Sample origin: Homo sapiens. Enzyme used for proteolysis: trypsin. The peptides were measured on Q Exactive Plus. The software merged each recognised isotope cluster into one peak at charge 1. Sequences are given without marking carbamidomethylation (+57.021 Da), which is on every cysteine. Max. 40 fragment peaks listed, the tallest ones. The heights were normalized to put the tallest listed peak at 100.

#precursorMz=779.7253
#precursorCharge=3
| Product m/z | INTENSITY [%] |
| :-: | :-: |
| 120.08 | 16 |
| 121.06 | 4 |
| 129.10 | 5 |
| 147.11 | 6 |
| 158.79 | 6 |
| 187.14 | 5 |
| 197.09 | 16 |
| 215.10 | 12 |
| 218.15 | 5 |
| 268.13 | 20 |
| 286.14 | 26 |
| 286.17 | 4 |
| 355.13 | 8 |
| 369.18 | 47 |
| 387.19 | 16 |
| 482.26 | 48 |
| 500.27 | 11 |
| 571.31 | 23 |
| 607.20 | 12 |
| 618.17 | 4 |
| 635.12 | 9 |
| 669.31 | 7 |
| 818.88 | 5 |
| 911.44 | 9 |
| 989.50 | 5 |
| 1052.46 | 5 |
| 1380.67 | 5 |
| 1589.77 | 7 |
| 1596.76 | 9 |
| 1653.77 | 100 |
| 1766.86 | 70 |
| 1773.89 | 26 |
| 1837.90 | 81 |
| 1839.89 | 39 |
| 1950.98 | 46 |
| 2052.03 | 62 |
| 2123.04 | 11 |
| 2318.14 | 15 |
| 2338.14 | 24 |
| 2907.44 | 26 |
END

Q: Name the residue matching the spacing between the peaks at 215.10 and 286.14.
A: Here the gap is 71.04, a match for alanine (A) with its residue mass of 71.04.

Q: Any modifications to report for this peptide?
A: Yes. Present: acetylation on the N-terminus and oxidation on M14.

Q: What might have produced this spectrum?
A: [+42.0106]-ATATIALGTDSIKM[+15.9949]ENGQSTAAK
Estimated probability: 0.99

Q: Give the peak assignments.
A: 129.10 (y1-H2O+); 147.11 (y1+); 197.09 (b2-H2O+); 215.10 (b2+); 218.15 (y2+); 268.13 (b3-H2O+); 286.14 (b3+); 286.17 (int. ATI); 369.18 (b4-H2O+); 387.19 (b4+); 482.26 (b5-H2O+); 500.27 (b5+); 571.31 (b6+); 818.88 (y16-NH3++); 1052.46 (y10+); 1380.67 (y13+); 1589.77 (y16-CH4SO+); 1596.76 (y15+); 1653.77 (y16+); 1766.86 (y17+); 1773.89 (y18-CH4SO+); 1837.90 (y18+); 1950.98 (y19+); 2052.03 (y20+)

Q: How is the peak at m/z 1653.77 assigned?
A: What appears at m/z 1653.77 is y16+, namely the last 16 residues (GTDSIKMENGQSTAAK), charge 1+.

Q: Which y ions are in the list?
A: y1, y2, y10, y13, y15, y16, y17, y18, y19 and y20.

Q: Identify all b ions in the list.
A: b2, b3, b4, b5 and b6.

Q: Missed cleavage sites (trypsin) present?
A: Yes, 1: after K13.